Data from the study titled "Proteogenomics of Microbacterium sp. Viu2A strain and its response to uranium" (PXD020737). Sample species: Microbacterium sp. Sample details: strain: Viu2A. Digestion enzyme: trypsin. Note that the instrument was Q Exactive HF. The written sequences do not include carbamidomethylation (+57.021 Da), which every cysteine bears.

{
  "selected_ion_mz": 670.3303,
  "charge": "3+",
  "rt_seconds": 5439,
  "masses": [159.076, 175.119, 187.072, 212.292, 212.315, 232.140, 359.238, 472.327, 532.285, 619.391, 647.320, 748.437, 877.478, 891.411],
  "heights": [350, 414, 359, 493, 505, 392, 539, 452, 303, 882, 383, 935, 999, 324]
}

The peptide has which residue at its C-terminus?
R, arginine.

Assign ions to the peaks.
175.119 y1+, 359.238 y3+, 472.327 y4+, 619.391 y5+, 748.437 y6+, 877.478 y7+, 532.285 b4+, 647.320 b5+

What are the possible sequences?
* RFIDDQDNGAEEFLALR (prob. 99%)

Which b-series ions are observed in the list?
b4 and b5.

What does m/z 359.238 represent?
The signal at m/z 359.238 is annotated y3+: the last 3 residues (ALR), charge 1+.

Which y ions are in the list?
y1, y3, y4, y5, y6 and y7.

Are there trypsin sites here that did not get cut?
1 missed, following R1.